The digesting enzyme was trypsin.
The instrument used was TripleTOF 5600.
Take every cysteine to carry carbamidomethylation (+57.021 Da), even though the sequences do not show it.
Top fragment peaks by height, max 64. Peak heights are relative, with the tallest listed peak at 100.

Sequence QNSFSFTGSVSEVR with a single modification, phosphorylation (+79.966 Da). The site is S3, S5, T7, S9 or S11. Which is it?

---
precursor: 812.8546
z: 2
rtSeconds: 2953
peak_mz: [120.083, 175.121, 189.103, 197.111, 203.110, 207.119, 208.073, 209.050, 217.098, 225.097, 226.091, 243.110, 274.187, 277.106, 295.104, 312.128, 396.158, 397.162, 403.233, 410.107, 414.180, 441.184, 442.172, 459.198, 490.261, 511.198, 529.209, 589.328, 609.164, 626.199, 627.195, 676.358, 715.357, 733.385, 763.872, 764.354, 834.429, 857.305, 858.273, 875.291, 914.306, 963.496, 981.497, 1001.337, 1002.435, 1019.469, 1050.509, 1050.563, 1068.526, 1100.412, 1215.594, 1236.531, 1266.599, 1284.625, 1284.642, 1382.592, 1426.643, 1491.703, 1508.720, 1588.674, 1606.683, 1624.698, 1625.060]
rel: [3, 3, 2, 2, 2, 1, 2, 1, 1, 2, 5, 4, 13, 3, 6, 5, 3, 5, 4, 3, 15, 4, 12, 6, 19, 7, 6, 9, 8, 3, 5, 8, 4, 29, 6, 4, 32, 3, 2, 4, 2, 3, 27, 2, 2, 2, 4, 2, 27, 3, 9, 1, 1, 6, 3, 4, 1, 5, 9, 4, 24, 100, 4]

The modification is located at S3, i.e. QNS[Phospho]FSFTGSVSEVR. The evidence from b3 at 410.107, y10 at 1068.526 and y11 at 1215.594 fits S3 and not S5. On the basis of y8 at 834.429, y9 at 981.497 and y10 at 1068.526, the site that fits is S3, not T7. When tested against y7 at 733.385, y8 at 834.429 and y9 at 981.497, the placement at S3 holds and the placement at S9 does not.

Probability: 99%
Assigned peaks: 175.121 (y1) | 274.187 (y2) | 403.233 (y3) | 490.261 (y4) | 589.328 (y5) | 676.358 (y6) | 733.385 (y7) | 834.429 (y8) | 981.497 (y9) | 1068.526 (y10) | 1215.594 (y11) | 1382.592 (y12) | 243.110 (b2) | 410.107 (b3) | 963.496 (y9-H2O) | 1050.509 (y10-H2O) | 1284.625 (y12-H3PO4) | 225.097 (b2-H2O) | 312.128 (b3-H3PO4) | 459.198 (b4-H3PO4) | 626.199 (b5-H2O) | 875.291 (b7-NH3) | 763.872 (precursor-H3PO4++) | 1624.698 (precursor) | 120.083 (F immonium)